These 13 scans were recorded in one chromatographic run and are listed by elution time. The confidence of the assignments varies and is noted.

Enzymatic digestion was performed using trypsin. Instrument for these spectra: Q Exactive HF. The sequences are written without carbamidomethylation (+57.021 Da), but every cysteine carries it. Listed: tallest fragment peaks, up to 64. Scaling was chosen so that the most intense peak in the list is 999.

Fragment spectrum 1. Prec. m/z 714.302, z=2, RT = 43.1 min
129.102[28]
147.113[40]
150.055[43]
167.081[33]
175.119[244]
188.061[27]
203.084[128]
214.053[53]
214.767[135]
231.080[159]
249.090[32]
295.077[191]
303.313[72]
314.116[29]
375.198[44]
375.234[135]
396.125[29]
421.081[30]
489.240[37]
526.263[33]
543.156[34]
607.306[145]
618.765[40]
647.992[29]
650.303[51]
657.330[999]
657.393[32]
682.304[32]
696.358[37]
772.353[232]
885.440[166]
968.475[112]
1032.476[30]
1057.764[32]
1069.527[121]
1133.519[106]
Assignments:
m/z 657.33: y6
m/z 175.12: y1
m/z 772.35: y7
m/z 295.08: b2
m/z 885.44: y8
m/z 231.08: internal-TM[Oxidation]-18
m/z 1069.53: y10-64
m/z 968.48: y9-64
m/z 1133.52: y10
m/z 375.20: y3
m/z 489.24: y4
m/z 543.16: b4
m/z 682.30: p-64^2
m/z 249.09: internal-TM[Oxidation]
m/z 1032.48: y9
m/z 396.13: b3
Interpretation: MM[Dioxidation]TM[Oxidation]LDPANAER (60%) / M[Dioxidation]MTM[Oxidation]LDPANAER (25%)
The doubt is over which residue is modified.
Observed mass: 1426.589 Da

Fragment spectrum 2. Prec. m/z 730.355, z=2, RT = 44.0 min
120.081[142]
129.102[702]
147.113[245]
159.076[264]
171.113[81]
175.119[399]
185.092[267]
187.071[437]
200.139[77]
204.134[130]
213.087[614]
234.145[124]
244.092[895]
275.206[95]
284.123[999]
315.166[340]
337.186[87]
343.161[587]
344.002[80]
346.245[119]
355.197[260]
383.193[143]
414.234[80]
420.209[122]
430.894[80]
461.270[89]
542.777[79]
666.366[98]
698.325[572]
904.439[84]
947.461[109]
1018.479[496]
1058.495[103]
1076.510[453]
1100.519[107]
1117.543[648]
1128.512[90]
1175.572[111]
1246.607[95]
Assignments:
m/z 244.09: b3
m/z 129.10: y1-18
m/z 1117.54: y10
m/z 343.16: b4
m/z 1018.48: y9
m/z 187.07: b2
m/z 315.17: a4
m/z 159.08: a2
m/z 147.11: y1
m/z 234.15: y2
m/z 420.21: y4
m/z 1100.52: y10-17
m/z 904.44: y8
Interpretation: DAGVVNQENLGESK (99%)
Monoisotopic mass: 1458.6951 Da
Matched intensity: 48%
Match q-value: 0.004
Observed mass: 1458.695 Da

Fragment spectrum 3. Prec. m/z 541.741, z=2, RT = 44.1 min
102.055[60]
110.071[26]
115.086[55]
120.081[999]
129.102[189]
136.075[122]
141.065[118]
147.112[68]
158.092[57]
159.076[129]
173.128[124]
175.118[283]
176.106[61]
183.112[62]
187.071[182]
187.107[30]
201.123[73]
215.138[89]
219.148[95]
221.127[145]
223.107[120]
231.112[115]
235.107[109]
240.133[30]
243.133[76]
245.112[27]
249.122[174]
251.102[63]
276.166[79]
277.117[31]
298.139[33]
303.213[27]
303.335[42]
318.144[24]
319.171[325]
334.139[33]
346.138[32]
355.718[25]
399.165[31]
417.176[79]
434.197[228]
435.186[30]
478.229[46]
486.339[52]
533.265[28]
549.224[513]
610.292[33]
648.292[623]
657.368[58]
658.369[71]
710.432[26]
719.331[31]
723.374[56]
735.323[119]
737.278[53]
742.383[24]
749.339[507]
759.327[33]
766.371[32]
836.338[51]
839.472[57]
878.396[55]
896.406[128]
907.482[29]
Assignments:
m/z 120.08: Imm-F
m/z 648.29: y6
m/z 549.22: y5
m/z 749.34: y7
m/z 319.17: y3
m/z 175.12: y1
m/z 434.20: y4
m/z 187.07: b2
m/z 249.12: internal-FT
m/z 221.13: internal-FT-28
m/z 159.08: a2
m/z 896.41: y8
m/z 173.13: internal-TV-28
m/z 231.11: internal-FT-18
m/z 417.18: b4-18
m/z 201.12: internal-TV
m/z 183.11: internal-TV-18
m/z 158.09: y1-17
m/z 878.40: y8-18
m/z 334.14: b3
m/z 435.19: b4
Interpretation: AN[Deamidated]FTVDDSGR (98%)
Monoisotopic mass: 1081.4676 Da
Matched intensity: 66%
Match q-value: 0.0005
Observed mass: 1081.467 Da

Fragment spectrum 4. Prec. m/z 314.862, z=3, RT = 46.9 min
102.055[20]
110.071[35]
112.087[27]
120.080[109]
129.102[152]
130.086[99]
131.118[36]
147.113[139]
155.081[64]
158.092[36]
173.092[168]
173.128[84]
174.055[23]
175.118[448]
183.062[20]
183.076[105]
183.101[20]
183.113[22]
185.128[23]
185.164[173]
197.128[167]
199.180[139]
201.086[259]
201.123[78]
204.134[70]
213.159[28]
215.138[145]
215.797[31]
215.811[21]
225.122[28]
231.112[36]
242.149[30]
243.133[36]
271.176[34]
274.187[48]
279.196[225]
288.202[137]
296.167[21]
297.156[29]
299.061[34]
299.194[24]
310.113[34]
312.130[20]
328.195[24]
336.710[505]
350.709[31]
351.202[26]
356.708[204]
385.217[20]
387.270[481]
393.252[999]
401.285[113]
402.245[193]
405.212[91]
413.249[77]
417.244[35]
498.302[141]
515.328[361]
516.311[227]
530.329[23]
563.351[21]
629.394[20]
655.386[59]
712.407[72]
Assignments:
m/z 175.12: y1
m/z 288.20: y2
m/z 401.29: y3
m/z 120.08: b2-18^2
m/z 413.25: b4
m/z 158.09: y1-17
m/z 271.18: y2-17
m/z 297.16: b3-17
m/z 112.09: Imm-R-17
m/z 328.20: b6^2
m/z 530.33: y4
m/z 296.17: b3-18
m/z 629.39: y5
Interpretation: KQGVQ[Deamidated]IIR (99%)
Monoisotopic mass: 941.5658 Da
Matched intensity: 15%
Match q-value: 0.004
Observed mass: 941.564 Da

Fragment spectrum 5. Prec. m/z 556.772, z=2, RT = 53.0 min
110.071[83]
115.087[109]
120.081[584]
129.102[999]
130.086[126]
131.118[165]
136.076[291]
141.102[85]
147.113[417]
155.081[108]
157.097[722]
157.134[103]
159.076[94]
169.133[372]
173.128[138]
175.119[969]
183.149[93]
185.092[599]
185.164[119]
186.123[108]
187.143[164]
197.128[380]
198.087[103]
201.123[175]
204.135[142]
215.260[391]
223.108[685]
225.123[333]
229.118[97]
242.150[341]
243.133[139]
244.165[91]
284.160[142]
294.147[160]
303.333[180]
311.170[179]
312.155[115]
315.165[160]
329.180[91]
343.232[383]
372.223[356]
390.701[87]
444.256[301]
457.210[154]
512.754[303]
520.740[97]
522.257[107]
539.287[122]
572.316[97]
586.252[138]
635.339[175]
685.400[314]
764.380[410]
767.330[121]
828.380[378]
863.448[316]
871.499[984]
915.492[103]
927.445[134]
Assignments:
m/z 129.10: y1-18
m/z 157.10: a2
m/z 185.09: b2
m/z 147.11: y1
m/z 764.38: y6-64
m/z 828.38: y6
m/z 863.45: y7-64
m/z 512.75: y8^2
m/z 136.08: Imm-Y
m/z 635.34: y5-64
m/z 294.15: y2
m/z 457.21: y3
m/z 284.16: b3
m/z 586.25: y4
m/z 927.45: y7
m/z 130.09: y1-17
m/z 522.26: y4-64
Interpretation: SPVEIEYM[Oxidation]K as its M+1 isotope (99%)
Monoisotopic mass: 1110.5267 Da
Matched intensity: 36%
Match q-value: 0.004
Observed mass: 1111.529 Da (M+1 peak)

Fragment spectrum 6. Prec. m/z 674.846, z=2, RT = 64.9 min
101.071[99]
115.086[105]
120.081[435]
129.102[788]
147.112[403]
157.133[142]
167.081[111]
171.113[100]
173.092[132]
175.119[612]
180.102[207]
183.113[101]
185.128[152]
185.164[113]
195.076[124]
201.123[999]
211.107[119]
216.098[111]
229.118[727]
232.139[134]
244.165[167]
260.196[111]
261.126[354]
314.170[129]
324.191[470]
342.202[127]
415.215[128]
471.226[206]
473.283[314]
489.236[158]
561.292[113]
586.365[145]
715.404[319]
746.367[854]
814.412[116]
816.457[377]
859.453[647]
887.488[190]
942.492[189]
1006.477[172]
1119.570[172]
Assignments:
m/z 175.12: y1
m/z 816.46: y7
m/z 715.40: y6
m/z 473.28: y4
m/z 887.49: y8
m/z 185.13: b2
m/z 586.37: y5
m/z 157.13: a2
m/z 232.14: y2
m/z 314.17: b3
m/z 415.22: internal-ATEI
m/z 101.07: Imm-Q
Interpretation: LAEM[Oxidation]ATEIQIGR as its M+1 isotope (90%)
Monoisotopic mass: 1346.6864 Da
Matched intensity: 25%
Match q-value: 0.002
Observed mass: 1347.677 Da (M+1 peak)

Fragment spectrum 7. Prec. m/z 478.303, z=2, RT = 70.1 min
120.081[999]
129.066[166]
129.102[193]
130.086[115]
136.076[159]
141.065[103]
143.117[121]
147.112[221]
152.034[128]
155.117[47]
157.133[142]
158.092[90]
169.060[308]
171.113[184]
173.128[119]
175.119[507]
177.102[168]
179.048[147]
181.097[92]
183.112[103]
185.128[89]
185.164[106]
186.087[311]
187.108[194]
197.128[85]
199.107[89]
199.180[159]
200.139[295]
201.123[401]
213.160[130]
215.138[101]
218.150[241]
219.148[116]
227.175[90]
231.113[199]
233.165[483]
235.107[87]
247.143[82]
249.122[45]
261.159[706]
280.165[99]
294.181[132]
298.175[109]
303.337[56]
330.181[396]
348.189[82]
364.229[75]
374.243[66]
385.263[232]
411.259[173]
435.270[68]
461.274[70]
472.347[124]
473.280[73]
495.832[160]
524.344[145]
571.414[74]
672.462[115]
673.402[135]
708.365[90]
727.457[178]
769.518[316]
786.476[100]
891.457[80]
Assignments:
m/z 769.52: y7
m/z 186.09: b2
m/z 169.06: b2-17
m/z 385.26: y7^2
m/z 147.11: y1
m/z 129.10: y1-18
m/z 472.35: y4
m/z 130.09: y1-17
m/z 672.46: y6
m/z 158.09: a2
m/z 571.41: y5
Interpretation: GQPTVLLVK as its M+1 isotope (99%)
Monoisotopic mass: 953.5910 Da
Matched intensity: 19%
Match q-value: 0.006
Observed mass: 954.591 Da (M+1 peak)

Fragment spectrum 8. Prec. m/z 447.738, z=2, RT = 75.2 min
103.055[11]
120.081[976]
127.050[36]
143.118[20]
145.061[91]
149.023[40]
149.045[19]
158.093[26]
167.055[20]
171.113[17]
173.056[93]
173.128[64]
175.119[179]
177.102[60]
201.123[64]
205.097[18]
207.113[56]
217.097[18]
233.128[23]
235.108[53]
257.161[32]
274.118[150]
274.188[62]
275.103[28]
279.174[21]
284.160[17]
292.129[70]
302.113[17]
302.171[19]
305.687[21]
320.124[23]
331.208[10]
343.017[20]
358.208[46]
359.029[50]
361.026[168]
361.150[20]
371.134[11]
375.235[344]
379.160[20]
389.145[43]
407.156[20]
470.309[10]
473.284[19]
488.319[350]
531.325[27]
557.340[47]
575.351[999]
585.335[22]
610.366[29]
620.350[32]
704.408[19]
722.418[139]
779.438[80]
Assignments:
m/z 575.35: y5
m/z 120.08: Imm-F
m/z 488.32: y4
m/z 375.24: y3
m/z 175.12: y1
m/z 722.42: y6
m/z 173.06: b2
m/z 145.06: a2
m/z 779.44: y7
m/z 292.13: a3
m/z 173.13: internal-SI-28
m/z 201.12: internal-SI
m/z 274.19: y2
m/z 177.10: internal-GF-28
m/z 207.11: internal-FS-28
m/z 235.11: internal-FS
m/z 557.34: y5-18
m/z 358.21: y3-17
m/z 389.15: b4-18
m/z 257.16: y2-17
m/z 158.09: y1-17
m/z 320.12: b3
m/z 279.17: y5-18^2
m/z 407.16: b4
m/z 379.16: a4
m/z 302.17: internal-SIT
m/z 704.41: y6-18
m/z 217.10: internal-FS-18
m/z 205.10: internal-GF
m/z 302.11: b3-18
m/z 284.16: internal-SIT-18
m/z 470.31: y4-18
Interpretation: N[Deamidated]GFSITVR (99%)
Monoisotopic mass: 893.4607 Da
Matched intensity: 84%
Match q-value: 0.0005
Observed mass: 893.461 Da

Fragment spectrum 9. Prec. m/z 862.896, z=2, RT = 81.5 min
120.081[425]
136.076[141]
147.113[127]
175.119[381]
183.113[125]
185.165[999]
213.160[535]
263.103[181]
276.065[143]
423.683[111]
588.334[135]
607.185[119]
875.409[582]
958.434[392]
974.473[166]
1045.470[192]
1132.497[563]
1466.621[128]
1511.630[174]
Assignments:
m/z 185.17: a2
m/z 875.41: y8
m/z 213.16: b2
m/z 120.08: Imm-F
m/z 263.10: internal-FD
m/z 1511.63: y13
m/z 974.47: y9
m/z 276.07: internal-DC
m/z 588.33: y5
m/z 147.11: y1
Interpretation: LVFDCDVGDDAQIEK as its M+1 isotope (90%)
Monoisotopic mass: 1722.7771 Da
Matched intensity: 62%
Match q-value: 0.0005
Observed mass: 1723.777 Da (M+1 peak)

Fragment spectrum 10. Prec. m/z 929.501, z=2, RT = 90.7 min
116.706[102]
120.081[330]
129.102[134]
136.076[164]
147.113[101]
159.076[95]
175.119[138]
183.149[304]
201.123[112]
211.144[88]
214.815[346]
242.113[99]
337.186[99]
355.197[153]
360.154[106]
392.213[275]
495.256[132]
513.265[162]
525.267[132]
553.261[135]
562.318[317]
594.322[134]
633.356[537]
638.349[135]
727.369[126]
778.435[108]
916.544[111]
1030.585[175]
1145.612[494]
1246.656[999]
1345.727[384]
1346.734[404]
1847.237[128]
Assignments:
m/z 1246.66: y13
m/z 633.36: y7
m/z 1145.61: y12
m/z 1346.73: y14 isotope
m/z 1345.73: y14
m/z 562.32: y6
m/z 183.15: internal-PI-28
m/z 392.21: y4
m/z 1030.59: y11
m/z 513.27: b6
m/z 355.20: internal-SGPI
m/z 594.32: b7-18
m/z 129.10: y1-18
m/z 495.26: b6-18
m/z 201.12: internal-VT
m/z 916.54: y10
m/z 778.44: y16^2
m/z 147.11: y1
m/z 242.11: internal-SGP
m/z 159.08: b2
m/z 211.14: internal-PI
Interpretation: GTSGPIVTN[Deamidated]NLAVAGLSTGK (95%)
Monoisotopic mass: 1856.9844 Da
Matched intensity: 73%
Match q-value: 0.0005
Observed mass: 1856.987 Da

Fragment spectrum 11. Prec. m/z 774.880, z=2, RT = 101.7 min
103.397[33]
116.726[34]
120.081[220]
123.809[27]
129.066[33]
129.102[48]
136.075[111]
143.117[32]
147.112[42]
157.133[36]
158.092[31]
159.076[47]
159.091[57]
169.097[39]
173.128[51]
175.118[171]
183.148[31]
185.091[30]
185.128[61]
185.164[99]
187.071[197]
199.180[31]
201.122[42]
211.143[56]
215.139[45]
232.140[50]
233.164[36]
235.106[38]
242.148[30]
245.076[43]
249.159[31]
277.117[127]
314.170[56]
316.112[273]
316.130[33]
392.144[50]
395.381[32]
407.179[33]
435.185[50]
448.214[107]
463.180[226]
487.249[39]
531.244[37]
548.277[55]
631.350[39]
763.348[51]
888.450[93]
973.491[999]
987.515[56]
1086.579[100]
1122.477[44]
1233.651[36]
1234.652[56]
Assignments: -
Interpretation: no confident match
Observed mass: 1547.745 Da

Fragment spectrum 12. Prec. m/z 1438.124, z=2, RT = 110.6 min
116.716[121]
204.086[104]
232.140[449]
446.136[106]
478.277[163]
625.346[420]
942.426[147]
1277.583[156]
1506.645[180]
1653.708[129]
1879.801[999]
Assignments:
m/z 1879.80: y17
m/z 232.14: y2
m/z 625.35: y5
m/z 1506.65: y14
m/z 478.28: y4
m/z 1277.58: y11
m/z 942.43: y8
m/z 1653.71: y15
Interpretation: DALGYTDM[Oxidation]LPEFGGDTAYSDDFFVGR (90%)
Monoisotopic mass: 2874.2331 Da
Matched intensity: 89%
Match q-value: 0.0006
Observed mass: 2874.233 Da

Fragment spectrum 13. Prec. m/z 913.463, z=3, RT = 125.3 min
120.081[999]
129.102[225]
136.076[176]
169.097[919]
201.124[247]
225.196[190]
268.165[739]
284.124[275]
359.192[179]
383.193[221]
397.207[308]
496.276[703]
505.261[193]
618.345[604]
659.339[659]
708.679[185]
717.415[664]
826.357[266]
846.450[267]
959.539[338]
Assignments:
m/z 120.08: Imm-F
m/z 169.10: internal-PA
m/z 268.17: internal-PAV
m/z 496.28: b5
m/z 717.42: y6
m/z 659.34: b6
m/z 618.35: y5
m/z 959.54: y8
m/z 397.21: b4
m/z 284.12: internal-DPA
m/z 846.45: y7
m/z 201.12: a2
m/z 129.10: y1-18
m/z 383.19: internal-DPAV
m/z 505.26: y4
m/z 359.19: y3-18
m/z 136.08: Imm-Y
Interpretation: LDPAVYPIQDDQEFFLEVLQETK as its M+1 isotope (90%)
Monoisotopic mass: 2736.3534 Da
Matched intensity: 92%
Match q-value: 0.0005
Observed mass: 2737.367 Da (M+1 peak)